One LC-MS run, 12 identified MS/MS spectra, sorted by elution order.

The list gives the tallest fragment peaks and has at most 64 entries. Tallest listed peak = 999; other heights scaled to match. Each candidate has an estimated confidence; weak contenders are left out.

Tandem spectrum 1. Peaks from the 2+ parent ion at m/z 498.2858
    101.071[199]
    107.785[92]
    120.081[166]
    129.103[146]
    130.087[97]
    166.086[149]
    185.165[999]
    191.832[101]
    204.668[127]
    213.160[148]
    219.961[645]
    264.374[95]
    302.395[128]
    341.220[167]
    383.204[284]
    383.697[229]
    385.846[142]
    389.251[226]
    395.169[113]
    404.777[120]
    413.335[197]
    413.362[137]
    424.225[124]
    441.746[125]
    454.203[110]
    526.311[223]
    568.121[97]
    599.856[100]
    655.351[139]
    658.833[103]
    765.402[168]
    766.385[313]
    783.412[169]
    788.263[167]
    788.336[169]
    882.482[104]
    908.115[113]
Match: LVQEHK[GG]K
Confidence: 99%
Monoisotopic mass: 994.5560 Da; Precursor mass error: +1.1 ppm; Protein match: Mitogen-activated protein kinase kinase kinase 7 (MAP3K7, O43318)
Peak assignments: 185.17 (a2) | 766.39 (y5-NH3) | 383.20 (y5-H2O++) | 383.70 (y5-NH3++) | 389.25 (y2) | 526.31 (y3) | 101.07 (immonium Q) | 783.41 (y5) | 765.40 (y5-H2O) | 341.22 (b3) | 213.16 (b2) | 129.10 (y1-H2O) | 655.35 (y4) | 441.75 (y6++) | 395.17 (int(QEH)) | 882.48 (y6) | 130.09 (y1-NH3)

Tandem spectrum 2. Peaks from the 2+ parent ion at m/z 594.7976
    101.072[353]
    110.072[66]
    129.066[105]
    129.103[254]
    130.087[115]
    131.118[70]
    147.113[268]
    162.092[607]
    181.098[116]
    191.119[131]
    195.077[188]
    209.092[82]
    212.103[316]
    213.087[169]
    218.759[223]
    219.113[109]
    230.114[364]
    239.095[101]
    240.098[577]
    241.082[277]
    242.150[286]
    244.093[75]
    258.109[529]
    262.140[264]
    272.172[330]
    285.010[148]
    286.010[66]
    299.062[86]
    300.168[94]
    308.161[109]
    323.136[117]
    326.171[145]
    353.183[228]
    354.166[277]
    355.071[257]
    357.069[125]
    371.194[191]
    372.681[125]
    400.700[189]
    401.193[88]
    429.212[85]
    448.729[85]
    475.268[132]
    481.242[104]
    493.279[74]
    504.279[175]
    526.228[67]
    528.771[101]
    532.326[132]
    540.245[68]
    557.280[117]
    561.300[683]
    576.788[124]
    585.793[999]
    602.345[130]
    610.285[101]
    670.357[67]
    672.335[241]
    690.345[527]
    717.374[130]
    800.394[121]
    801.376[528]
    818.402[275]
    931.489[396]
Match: QEIQEGK[GG]DK
Confidence: 99%
Monoisotopic mass: 1187.5782 Da; Precursor mass error: +2.0 ppm; Protein match: AT-rich interactive domain-containing protein 5B (ARID5B, Q14865)
Peak assignments: 585.79 (prec-H2O++) | 561.30 (y4) | 240.10 (b2-H2O) | 258.11 (b2) | 801.38 (y6-NH3) | 690.35 (y5) | 931.49 (y7) | 230.11 (a2) | 101.07 (a1) | 272.17 (int(GK[GG]-CO)) | 242.15 (int(IQ)) | 241.08 (b2-NH3) | 354.17 (b3-NH3) | 818.40 (y6) | 147.11 (y1) | 262.14 (y2) | 129.10 (y1-H2O) | 672.34 (y5-H2O) | 353.18 (b3-H2O) | 371.19 (b3) | 400.70 (y6-H2O++) | 504.28 (y3) | 800.39 (y6-H2O) | 130.09 (y1-NH3) | 481.24 (b4-H2O) | 610.29 (b5-H2O) | 300.17 (int(GK[GG])) | 401.19 (y6-NH3++) | 429.21 (int(EGK[GG]))

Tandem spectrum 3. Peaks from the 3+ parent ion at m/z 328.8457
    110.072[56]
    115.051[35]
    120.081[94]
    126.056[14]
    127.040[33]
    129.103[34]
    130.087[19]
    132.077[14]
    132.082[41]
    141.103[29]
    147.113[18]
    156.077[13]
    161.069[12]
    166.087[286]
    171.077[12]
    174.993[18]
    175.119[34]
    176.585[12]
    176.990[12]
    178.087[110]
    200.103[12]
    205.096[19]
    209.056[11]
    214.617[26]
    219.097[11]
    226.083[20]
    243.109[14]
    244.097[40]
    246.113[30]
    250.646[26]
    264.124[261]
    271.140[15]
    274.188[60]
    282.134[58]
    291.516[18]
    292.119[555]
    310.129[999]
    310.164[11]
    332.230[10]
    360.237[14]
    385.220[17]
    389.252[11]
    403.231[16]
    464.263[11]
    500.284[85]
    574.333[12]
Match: NQK[GG]PEVR
Confidence: 90%
Monoisotopic mass: 983.5148 Da; Precursor mass error: +0.4 ppm; Protein match: Large ribosomal subunit protein eL24 (RPL24, P83731)
Peak assignments: 500.28 (y4) | 274.19 (y2) | 175.12 (y1) | 250.65 (y4++) | 226.08 (b2-NH3) | 385.22 (y3-H2O) | 403.23 (y3) | 243.11 (b2)

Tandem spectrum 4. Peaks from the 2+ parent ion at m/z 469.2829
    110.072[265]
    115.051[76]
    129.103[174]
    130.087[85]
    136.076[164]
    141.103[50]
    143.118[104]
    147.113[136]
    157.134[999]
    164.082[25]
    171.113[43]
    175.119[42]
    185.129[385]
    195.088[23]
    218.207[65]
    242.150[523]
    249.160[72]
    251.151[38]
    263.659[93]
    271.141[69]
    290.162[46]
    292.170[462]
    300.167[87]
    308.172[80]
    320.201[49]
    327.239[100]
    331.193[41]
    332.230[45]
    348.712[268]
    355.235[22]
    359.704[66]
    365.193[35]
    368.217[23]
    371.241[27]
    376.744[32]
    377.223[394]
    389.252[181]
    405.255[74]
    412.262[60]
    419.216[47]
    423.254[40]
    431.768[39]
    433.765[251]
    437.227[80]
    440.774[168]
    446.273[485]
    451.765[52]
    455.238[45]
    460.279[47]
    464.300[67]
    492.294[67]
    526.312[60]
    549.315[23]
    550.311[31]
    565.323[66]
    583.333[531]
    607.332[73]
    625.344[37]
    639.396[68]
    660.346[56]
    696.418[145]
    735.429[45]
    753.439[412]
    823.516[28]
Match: ALGLHGK[GG]K
Confidence: 99%
Monoisotopic mass: 936.5505 Da; Precursor mass error: +0.8 ppm; Protein match: ATP-binding cassette sub-family D member 3 (ABCD3, P28288)
Peak assignments: 157.13 (a2) | 583.33 (y4) | 242.15 (b3) | 446.27 (y3) | 292.17 (y4++) | 753.44 (y6) | 377.22 (y6++) | 185.13 (b2) | 348.71 (y5++) | 110.07 (immonium H) | 433.77 (y7++) | 389.25 (y2) | 129.10 (y1-H2O) | 696.42 (y5) | 147.11 (y1) | 143.12 (int(LG-CO)) | 327.24 (a4) | 300.17 (int(GK[GG])) | 130.09 (y1-NH3) | 308.17 (int(GLH)) | 437.23 (int(HGK[GG])) | 464.30 (a5) | 492.29 (b5) | 565.32 (y4-H2O) | 460.28 (prec-H2O++) | 171.11 (int(LG)) | 251.15 (int(LH)) | 365.19 (int(GLHG)) | 550.31 (int(LHGK[GG])) | 371.24 (y2-H2O) | 195.09 (int(HG)) | 549.32 (b6) | 355.24 (b4)

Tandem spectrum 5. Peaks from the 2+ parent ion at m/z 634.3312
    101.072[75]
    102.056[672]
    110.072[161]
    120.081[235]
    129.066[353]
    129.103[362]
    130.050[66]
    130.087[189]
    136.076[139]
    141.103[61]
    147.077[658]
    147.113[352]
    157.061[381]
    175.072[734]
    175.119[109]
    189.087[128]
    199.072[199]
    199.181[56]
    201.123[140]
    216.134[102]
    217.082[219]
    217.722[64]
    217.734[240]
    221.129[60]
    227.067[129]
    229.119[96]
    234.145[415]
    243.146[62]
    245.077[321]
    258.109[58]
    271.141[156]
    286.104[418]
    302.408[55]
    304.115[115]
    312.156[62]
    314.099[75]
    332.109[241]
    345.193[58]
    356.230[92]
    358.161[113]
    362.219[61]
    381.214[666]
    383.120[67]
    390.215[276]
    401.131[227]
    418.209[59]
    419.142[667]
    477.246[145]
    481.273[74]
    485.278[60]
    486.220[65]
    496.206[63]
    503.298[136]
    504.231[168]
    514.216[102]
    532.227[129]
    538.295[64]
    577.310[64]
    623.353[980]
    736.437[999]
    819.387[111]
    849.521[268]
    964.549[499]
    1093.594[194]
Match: SSEDIIK[GG]FSK
Confidence: 99%
Monoisotopic mass: 1266.6456 Da; Precursor mass error: +1.8 ppm; Protein match: Actin-binding LIM protein 1 (ABLIM1, O14639)
Peak assignments: 736.44 (y5) | 623.35 (y4) | 175.07 (b2) | 102.06 (immonium E) | 419.14 (b4) | 381.21 (y3) | 147.08 (a2) | 964.55 (y7) | 286.10 (b3-H2O) | 234.15 (y2) | 157.06 (b2-H2O) | 129.10 (y1-H2O) | 147.11 (y1) | 245.08 (int(ED)) | 390.22 (int(K[GG]F)) | 849.52 (y6) | 332.11 (int(SED)) | 120.08 (immonium F) | 401.13 (b4-H2O) | 217.08 (int(SE)) | 199.07 (int(SE-H2O)) | 1093.59 (y8) | 130.09 (y1-NH3) | 504.23 (a5) | 477.25 (int(K[GG]FS)) | 201.12 (int(DI-CO)) | 503.30 (int(IK[GG]F)) | 532.23 (b5) | 227.07 (int(ED-H2O)) | 189.09 (int(SE-CO)) | 304.12 (b3) | 358.16 (int(EDI)) | 216.13 (y2-H2O) | 514.22 (b5-H2O) | 229.12 (int(DI)) | 356.23 (int(IK[GG])) | 314.10 (int(SED-H2O)) | 538.30 (y8-H2O++) | 362.22 (int(K[GG]F-CO))

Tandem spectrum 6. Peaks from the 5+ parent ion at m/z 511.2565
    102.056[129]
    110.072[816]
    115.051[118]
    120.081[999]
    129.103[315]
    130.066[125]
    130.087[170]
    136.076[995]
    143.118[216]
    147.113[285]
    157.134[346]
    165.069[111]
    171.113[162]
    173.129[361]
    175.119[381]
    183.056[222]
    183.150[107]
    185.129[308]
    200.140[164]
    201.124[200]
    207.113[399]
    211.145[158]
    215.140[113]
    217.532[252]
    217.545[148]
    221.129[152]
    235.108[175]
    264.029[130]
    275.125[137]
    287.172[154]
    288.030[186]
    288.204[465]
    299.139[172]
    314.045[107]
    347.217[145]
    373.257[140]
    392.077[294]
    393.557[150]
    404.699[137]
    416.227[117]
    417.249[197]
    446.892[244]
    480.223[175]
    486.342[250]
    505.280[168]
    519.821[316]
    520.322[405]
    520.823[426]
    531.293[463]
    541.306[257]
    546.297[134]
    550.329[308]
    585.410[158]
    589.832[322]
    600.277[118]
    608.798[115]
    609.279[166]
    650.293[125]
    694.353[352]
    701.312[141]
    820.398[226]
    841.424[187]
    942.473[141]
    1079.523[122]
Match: M[Oxidation]QSPHAK[GG]ESFTPTEEHVLVVR
Confidence: 90%
Monoisotopic mass: 2551.2489 Da; Precursor mass error: -1.1 ppm
Peak assignments: 120.08 (immonium F) | 110.07 (immonium H) | 175.12 (y1) | 589.83 (y10++) | 541.31 (y9++) | 486.34 (y4) | 585.41 (y5) | 393.56 (y10+++) | 373.26 (y3) | 102.06 (immonium E)

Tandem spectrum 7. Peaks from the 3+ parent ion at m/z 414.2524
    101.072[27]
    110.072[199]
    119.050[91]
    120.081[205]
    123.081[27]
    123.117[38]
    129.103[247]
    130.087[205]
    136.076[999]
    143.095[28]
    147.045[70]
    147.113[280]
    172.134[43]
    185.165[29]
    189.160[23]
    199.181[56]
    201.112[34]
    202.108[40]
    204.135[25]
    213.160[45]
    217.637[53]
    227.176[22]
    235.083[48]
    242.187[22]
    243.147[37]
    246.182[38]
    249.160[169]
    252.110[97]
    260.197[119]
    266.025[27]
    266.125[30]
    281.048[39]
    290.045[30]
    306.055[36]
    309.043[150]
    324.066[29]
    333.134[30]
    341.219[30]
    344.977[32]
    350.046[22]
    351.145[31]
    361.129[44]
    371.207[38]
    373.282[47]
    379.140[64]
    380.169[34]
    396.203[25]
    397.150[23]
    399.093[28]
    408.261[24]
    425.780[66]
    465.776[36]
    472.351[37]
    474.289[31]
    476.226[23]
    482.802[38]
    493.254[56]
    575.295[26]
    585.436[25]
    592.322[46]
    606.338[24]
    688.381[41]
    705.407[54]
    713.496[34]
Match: YLNHQLVIIK
Confidence: 99%
Monoisotopic mass: 1239.7339 Da; Precursor mass error: +1.1 ppm; Protein match: Centrosomal protein of 152 kDa (CEP152, O94986)
Peak assignments: 136.08 (immonium Y) | 147.11 (y1) | 129.10 (y1-H2O) | 130.09 (y1-NH3) | 110.07 (immonium H) | 249.16 (a2) | 260.20 (y2) | 252.11 (int(NH)) | 425.78 (y7++) | 199.18 (int(II-CO)) | 493.25 (int(LNHQ)) | 373.28 (y3) | 213.16 (int(LV)) | 482.80 (y8++) | 472.35 (y4) | 380.17 (int(NHQ)) | 713.50 (y6) | 474.29 (y8-NH3++) | 341.22 (int(QLV)) | 266.13 (int(HQ)) | 185.17 (int(LV-CO)) | 101.07 (immonium Q) | 585.44 (y5) | 227.18 (int(II)) | 242.19 (y2-H2O)

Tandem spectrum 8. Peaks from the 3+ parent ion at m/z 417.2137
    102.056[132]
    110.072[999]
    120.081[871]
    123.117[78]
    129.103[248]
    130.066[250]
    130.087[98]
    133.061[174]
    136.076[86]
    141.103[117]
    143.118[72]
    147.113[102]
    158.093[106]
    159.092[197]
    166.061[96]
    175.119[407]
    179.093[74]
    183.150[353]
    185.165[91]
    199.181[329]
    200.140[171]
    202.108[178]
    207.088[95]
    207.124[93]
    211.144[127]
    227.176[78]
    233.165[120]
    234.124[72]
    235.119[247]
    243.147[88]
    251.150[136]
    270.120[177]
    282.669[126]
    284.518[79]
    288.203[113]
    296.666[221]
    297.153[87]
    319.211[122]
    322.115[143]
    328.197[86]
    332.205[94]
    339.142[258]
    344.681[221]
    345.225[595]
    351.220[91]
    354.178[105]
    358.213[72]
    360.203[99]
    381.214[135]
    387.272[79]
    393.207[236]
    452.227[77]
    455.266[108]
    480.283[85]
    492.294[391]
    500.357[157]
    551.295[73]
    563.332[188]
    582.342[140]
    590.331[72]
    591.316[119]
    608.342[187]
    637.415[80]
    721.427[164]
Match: EK[GG]WEAFGLR
Confidence: 90%
Monoisotopic mass: 1248.6251 Da; Precursor mass error: -4.7 ppm; Protein match: Midasin (MDN1, Q9NU22)
Peak assignments: 120.08 (immonium F) | 345.23 (y3) | 175.12 (y1) | 492.29 (y4) | 159.09 (immonium W) | 563.33 (y5) | 102.06 (a1) | 288.20 (y2) | 158.09 (y1-NH3) | 354.18 (b2-H2O) | 328.20 (y3-NH3)

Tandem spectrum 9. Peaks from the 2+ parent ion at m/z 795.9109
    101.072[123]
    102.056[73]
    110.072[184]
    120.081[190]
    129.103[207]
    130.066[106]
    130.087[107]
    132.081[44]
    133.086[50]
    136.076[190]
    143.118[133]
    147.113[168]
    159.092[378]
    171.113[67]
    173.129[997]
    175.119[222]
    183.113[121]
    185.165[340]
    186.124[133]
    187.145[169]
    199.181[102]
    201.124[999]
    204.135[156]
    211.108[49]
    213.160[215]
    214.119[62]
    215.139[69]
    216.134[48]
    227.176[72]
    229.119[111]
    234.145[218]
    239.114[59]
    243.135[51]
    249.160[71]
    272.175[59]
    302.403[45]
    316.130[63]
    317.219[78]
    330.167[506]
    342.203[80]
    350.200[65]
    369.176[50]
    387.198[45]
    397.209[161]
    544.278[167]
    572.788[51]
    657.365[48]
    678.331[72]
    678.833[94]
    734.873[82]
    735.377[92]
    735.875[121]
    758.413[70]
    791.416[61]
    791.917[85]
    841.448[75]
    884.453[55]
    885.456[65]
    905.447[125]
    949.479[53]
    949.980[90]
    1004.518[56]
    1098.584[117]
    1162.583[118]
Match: SLEVGTVM[Oxidation]TLFYSK
Confidence: 99%
Monoisotopic mass: 1589.8011 Da; Precursor mass error: +3.9 ppm; Protein match: 1-phosphatidylinositol 4,5-bisphosphate phosphodiesterase gamma-1 (PLCG1, P19174)
Peak assignments: 201.12 (b2) | 173.13 (a2) | 330.17 (b3) | 234.15 (y2) | 129.10 (y1-H2O) | 136.08 (immonium Y) | 120.08 (immonium F) | 187.15 (int(TL-CO)) | 147.11 (y1) | 544.28 (y4) | 397.21 (y3) | 905.45 (y7) | 183.11 (b2-H2O) | 1162.58 (y10) | 1098.58 (y10-CH4SO) | 229.12 (int(EV)) | 130.09 (y1-NH3) | 342.20 (int(LEV)) | 841.45 (y7-CH4SO) | 102.06 (immonium E) | 758.41 (y6) | 215.14 (int(TL)) | 1004.52 (y8) | 243.14 (int(LE)) | 572.79 (y10-H2O++) | 211.11 (int(EV-H2O)) | 657.37 (y5) | 216.13 (y2-H2O)

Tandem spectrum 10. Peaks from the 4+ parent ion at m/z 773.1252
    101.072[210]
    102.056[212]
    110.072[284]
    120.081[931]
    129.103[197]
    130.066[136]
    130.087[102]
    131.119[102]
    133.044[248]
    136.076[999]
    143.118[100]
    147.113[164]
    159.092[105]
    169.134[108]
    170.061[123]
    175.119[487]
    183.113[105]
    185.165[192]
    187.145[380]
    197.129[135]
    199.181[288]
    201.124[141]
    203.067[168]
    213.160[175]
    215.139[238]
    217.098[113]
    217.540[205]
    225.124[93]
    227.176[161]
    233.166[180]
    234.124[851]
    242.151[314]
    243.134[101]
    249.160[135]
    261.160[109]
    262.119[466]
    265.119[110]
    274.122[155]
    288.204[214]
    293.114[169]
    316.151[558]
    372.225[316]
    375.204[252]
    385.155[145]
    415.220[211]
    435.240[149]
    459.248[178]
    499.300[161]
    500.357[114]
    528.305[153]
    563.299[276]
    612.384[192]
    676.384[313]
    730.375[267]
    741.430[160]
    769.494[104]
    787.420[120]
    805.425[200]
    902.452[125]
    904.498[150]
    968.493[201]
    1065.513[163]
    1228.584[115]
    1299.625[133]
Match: SDLVLLYELK[GG]QAC[Carbamidomethyl]ANC[Carbamidomethyl]EYELQM[Oxidation]LR
Confidence: 90%
Monoisotopic mass: 3088.4668 Da; Precursor mass error: +1.6 ppm; Protein match: DNA methyltransferase 1-associated protein 1 (DMAP1, Q9NPF5)
Peak assignments: 136.08 (immonium Y) | 316.15 (b3) | 175.12 (y1) | 676.38 (y5) | 563.30 (y4) | 133.04 (immonium C(cam)) | 288.20 (y2) | 102.06 (immonium E) | 415.22 (b4) | 101.07 (immonium Q) | 968.49 (y7) | 805.43 (y6) | 612.38 (y5-CH4SO) | 203.07 (b2) | 499.30 (y4-CH4SO) | 741.43 (y6-CH4SO) | 528.31 (b5) | 435.24 (y3) | 787.42 (y6-H2O)

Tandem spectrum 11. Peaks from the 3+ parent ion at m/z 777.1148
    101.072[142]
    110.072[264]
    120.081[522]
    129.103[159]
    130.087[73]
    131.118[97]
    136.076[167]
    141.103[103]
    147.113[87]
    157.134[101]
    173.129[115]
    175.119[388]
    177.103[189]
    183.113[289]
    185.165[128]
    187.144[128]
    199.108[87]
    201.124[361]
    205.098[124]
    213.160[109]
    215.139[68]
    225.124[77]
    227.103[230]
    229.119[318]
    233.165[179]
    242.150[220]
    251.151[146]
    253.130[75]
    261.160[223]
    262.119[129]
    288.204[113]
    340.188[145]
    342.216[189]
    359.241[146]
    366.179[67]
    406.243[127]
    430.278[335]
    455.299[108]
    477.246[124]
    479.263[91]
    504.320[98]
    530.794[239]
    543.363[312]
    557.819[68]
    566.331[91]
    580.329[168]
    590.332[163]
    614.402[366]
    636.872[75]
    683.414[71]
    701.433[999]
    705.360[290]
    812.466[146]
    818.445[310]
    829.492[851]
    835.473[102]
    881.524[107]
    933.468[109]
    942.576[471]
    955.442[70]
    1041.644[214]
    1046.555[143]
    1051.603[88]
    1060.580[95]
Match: LDPELHLDIK[GG]VLQSALAAIR
Confidence: 99%
Monoisotopic mass: 2328.3165 Da; Precursor mass error: +2.6 ppm; Protein match: Interleukin enhancer-binding factor 2 (ILF2, Q12905)
Peak assignments: 701.43 (y7) | 829.49 (y8) | 942.58 (y9) | 175.12 (y1) | 614.40 (y6) | 201.12 (a2) | 430.28 (y4) | 229.12 (b2) | 543.36 (y5) | 818.45 (b7) | 705.36 (b6) | 110.07 (immonium H) | 227.10 (int(PE)) | 242.15 (int(LQ)) | 1041.64 (y10) | 342.22 (y3-NH3) | 590.33 (int(PELHL)) | 359.24 (y3) | 812.47 (y8-NH3) | 251.15 (int(LH)) | 340.19 (int(PEL)) | 1046.56 (b9) | 101.07 (immonium Q) | 185.17 (int(VL-CO)) | 406.24 (y8-H2O++) | 477.25 (int(PELH)) | 288.20 (y2) | 213.16 (int(VL)) | 933.47 (b8) | 455.30 (int(IK[GG]V)) | 881.52 (y15++) | 479.26 (int(LHLD)) | 199.11 (int(PE-CO)) | 366.18 (int(HLD))

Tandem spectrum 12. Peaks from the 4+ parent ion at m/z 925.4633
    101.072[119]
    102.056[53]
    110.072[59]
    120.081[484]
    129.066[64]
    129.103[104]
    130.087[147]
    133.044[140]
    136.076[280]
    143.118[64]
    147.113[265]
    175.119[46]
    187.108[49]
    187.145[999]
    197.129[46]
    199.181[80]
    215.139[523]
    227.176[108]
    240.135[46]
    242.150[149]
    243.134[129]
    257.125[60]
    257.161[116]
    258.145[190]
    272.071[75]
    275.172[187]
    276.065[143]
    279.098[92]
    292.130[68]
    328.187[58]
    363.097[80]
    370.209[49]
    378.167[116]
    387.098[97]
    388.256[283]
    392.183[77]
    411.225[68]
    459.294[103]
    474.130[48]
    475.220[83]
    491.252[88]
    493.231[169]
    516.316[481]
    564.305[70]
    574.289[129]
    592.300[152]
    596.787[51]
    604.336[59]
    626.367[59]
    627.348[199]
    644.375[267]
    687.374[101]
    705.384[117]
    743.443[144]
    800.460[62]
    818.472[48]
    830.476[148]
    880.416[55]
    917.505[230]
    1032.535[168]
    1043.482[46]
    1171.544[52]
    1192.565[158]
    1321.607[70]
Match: TLYDVILYGLQEHSEVSGFLLEC[Carbamidomethyl]DSSVQGALQK
Confidence: 99%
Monoisotopic mass: 3697.8185 Da; Precursor mass error: +1.5 ppm; Protein match: Iron-sulfur cluster assembly factor IBA57, mitochondrial (IBA57, Q5T440)
Peak assignments: 187.15 (a2) | 215.14 (b2) | 120.08 (immonium F) | 516.32 (y5) | 388.26 (y3) | 136.08 (immonium Y) | 644.38 (y6) | 147.11 (y1) | 917.51 (y9) | 627.35 (y6-NH3) | 258.15 (y2-NH3) | 275.17 (y2) | 493.23 (b4) | 1032.54 (y10) | 1192.57 (y11) | 592.30 (b5) | 242.15 (int(LQ)) | 830.48 (y8) | 130.09 (y1-NH3) | 743.44 (y7) | 276.07 (int(C[Carbamidomethyl]D)) | 133.04 (immonium C(cam)) | 574.29 (b5-H2O) | 243.13 (int(LE)) | 101.07 (immonium Q) | 705.38 (b6) | 257.16 (y2-H2O) | 378.17 (int(YDV)) | 227.18 (int(IL)) | 129.10 (y1-H2O) | 459.29 (y4) | 687.37 (b6-H2O) | 279.10 (int(YD)) | 491.25 (int(LYDV)) | 475.22 (b4-H2O) | 199.18 (int(IL-CO)) | 363.10 (int(C[Carbamidomethyl]DS)) | 392.18 (int(LYD)) | 1321.61 (y12) | 564.31 (a5) | 292.13 (int(SGF)) | 129.07 (int(GA)) | 800.46 (b7-H2O) | 257.13 (int(QGA)) | 110.07 (immonium H) | 328.19 (int(DVI)) | 102.06 (immonium E) | 596.79 (y11++) | 187.11 (int(VS)) | 370.21 (int(QGAL)) | 818.47 (b7) | 197.13 (b2-H2O)

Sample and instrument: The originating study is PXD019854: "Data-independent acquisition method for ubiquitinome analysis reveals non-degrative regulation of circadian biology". The sample analysed here came from Homo sapiens. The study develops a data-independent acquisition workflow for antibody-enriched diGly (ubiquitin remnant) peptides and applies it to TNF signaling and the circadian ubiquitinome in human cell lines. Lysis in SDC buffer, reduction/alkylation, trypsin/LysC digestion; basic reversed-phase fractionation into 96 fractions concatenated into pools; K-ε-GG antibody diGly enrichment; nanoLC (50 cm C18) on Q Exactive HF-X, DDA Top12 HCD for library. Sample details: strain: U2OS; material: cells; treatment: MG132 (proteasome inhibitor); dose: 10 µM; time: 4 h; medium: DMEM with 10% fetal bovine serum; extract: diGly (K-ε-GG) antibody enrichment; fraction: pool P2. For digestion, trypsin was used. MS/MS fragmentation: HCD.